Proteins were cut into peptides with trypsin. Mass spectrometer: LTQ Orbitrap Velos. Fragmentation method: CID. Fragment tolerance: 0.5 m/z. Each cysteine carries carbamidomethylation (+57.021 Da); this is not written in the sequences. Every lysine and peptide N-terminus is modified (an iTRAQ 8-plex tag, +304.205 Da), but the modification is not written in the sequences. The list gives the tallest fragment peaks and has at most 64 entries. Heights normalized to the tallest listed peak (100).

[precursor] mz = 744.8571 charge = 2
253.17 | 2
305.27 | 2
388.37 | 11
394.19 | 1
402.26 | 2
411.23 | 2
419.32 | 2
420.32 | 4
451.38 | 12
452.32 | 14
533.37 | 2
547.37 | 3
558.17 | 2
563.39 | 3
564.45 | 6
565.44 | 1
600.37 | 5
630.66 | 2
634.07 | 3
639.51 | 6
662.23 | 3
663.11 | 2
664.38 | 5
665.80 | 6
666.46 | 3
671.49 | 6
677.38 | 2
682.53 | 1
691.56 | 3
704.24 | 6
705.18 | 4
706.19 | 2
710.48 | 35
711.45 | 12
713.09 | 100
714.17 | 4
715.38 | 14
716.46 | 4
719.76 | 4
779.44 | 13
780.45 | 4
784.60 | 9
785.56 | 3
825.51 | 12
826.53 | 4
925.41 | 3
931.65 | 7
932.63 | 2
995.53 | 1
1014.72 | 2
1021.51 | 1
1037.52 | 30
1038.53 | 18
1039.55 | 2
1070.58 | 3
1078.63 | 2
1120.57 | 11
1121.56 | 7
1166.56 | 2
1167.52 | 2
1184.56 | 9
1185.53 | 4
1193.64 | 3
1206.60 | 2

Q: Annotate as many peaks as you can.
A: 305.27 -> y2-NH3, 402.26 -> y3-NH3, 419.32 -> y3, 452.32 -> b1, 547.37 -> y5, 664.38 -> b3, 710.48 -> y6, 711.45 -> y6 iso1, 779.44 -> b4, 780.45 -> b4 iso1, 825.51 -> y7, 826.53 -> y7 iso1, 1037.52 -> y9, 1038.53 -> y9 iso1, 1070.58 -> b7

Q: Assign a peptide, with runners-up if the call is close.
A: M[+15.9949]PDDYGAPRF, probability 99%

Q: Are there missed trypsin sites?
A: Missed after R9; count 1.

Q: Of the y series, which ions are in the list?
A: y3, y5, y6, y7 and y9.

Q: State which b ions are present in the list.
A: b1, b3, b4 and b7.